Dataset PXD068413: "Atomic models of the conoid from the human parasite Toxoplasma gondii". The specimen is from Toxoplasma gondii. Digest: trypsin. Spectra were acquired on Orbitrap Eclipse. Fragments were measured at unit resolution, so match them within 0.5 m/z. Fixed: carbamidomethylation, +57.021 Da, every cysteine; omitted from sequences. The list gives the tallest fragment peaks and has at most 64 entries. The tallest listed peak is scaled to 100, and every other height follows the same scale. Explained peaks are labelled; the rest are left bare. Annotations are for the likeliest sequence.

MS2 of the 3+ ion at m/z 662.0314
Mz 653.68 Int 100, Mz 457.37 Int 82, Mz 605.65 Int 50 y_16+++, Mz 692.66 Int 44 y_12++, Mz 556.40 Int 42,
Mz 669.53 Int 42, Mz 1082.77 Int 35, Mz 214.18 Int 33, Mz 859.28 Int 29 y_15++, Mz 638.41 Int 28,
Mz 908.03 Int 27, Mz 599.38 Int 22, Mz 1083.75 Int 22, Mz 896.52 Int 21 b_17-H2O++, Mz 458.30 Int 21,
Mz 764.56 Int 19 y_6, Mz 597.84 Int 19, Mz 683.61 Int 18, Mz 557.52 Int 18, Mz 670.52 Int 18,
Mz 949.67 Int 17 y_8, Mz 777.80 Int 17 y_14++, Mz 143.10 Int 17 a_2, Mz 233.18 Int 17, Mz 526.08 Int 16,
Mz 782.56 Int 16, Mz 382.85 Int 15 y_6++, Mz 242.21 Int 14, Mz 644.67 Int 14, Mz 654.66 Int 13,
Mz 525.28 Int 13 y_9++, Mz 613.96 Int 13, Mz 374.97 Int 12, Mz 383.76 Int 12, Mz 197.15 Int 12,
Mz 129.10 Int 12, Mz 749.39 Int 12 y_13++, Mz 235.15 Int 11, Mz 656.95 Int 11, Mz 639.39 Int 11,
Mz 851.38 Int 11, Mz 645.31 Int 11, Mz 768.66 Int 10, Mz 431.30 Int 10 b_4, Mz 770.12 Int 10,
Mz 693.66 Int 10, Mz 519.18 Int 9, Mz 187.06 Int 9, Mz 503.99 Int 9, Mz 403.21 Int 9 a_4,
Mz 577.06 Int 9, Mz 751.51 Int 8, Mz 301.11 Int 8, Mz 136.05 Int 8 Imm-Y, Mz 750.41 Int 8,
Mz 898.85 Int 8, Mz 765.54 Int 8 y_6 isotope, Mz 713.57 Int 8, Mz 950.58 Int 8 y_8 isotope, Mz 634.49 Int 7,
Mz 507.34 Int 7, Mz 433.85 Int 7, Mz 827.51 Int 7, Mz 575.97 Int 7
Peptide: AVPYGLPHTVNAPLEHLR - good, 90%
Chemical formula: C91H142N26O24; Monoisotopic mass: 1983.0690 Da; Mass error: +1.7 ppm; Bond coverage: 8 of 17; Source protein: Transmembrane protein (TGME49_213910, S8FC61); Species: Toxoplasma gondii